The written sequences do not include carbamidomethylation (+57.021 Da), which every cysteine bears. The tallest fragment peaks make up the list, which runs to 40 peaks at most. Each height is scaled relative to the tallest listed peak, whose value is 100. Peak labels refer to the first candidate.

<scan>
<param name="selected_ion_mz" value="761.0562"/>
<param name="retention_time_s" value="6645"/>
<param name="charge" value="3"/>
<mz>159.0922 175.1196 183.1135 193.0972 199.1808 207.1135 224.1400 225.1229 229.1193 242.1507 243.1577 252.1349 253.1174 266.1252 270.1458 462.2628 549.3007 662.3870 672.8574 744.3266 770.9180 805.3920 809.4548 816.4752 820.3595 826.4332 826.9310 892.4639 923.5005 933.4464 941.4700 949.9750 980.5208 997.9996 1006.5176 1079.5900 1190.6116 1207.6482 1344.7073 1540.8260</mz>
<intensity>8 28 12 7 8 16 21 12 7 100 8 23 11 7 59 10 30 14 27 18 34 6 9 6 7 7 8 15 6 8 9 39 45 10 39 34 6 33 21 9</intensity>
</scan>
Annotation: y1 +R (175.1196), y5 (549.3007), y6 +I (662.3870), y7 +F (809.4548), y8 +N (923.5005), y9 +G (980.5208), y10 +V (1079.5900), y11 +Q (1207.6482), y12 +H (1344.7073), y12++ (672.8574), y14 +PV (1540.8260), y14++ (770.9180), y16++ +NE (892.4639), y17++ +D (949.9750), y18++ +L (1006.5176), b2 +[+42.0106]-NL (270.1458), y11-NH3 (1190.6116), y15-H2O++ (826.4332), y15-NH3++ (826.9310), y17-NH3++ (941.4700), y18-NH3++ (997.9996), b2-H2O (252.1349), b2-NH3 (253.1174), a2 (242.1507), internal-LD (229.1193), internal-HQ (266.1252)
Assignment: [+42.0106]-NLLDNEPVHQVGNFISSSLR
Conf.: moderate, 65%
Measured neutral mass: 2280.147 Da

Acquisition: The sample material stems from Bombyx mori. Experimental condition: material: whole animal; time: pupa, day 3 post-pupation; stage: pupa. Proteins were cut into peptides with trypsin. Run on Orbitrap Exploris 480, fragmented with HCD.